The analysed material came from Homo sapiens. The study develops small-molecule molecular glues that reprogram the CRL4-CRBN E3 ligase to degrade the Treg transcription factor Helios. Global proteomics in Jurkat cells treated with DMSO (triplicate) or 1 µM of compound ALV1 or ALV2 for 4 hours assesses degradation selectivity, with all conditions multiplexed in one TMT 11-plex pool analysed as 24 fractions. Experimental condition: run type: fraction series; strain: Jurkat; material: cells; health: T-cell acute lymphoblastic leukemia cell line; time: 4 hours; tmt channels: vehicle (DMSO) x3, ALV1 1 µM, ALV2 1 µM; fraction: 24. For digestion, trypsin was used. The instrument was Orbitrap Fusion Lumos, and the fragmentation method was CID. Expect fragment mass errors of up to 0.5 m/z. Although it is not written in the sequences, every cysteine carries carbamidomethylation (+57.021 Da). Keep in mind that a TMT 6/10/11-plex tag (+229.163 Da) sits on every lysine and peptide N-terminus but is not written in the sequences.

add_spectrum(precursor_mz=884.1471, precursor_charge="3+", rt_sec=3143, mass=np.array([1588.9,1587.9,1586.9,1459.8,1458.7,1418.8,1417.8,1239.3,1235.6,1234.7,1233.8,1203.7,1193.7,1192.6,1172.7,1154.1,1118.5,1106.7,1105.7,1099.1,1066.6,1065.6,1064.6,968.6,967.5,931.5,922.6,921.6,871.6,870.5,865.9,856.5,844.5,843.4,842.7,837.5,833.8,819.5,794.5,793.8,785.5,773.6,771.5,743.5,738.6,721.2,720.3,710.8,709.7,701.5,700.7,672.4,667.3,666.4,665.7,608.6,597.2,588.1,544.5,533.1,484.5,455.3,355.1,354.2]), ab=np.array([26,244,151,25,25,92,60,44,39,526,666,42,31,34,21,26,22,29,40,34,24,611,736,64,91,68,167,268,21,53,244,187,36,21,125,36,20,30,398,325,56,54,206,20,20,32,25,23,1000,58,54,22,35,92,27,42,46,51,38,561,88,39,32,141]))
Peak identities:
544.5: y5
672.4: y6
870.5: y8
967.5: y9
484.5: y9^2
1064.6: y10
533.1: y10^2
1192.6: y11
1417.8: y13
709.7: y13^2
865.9: y16^2
455.3: b2
921.6: b6
1105.7: b8
1233.8: b9
1458.7: b11
1586.9: b12
793.8: b12^2
842.7: b13^2
856.5: y16-H2O^2
871.6: y8+i
922.6: b6+i
968.6: y9+i
1065.6: y10+i
1106.7: b8+i
1193.7: y11+i
1234.7: b9+i
1459.8: b11+i
Candidate: PQPLQQPSQPQQPPPTQQAVAR 99%
Monoisotopic mass: 2649.4190 Da; Mass error: +0.2 ppm; Share of listed intensity explained: 74%; Bonds covered: 10 of 21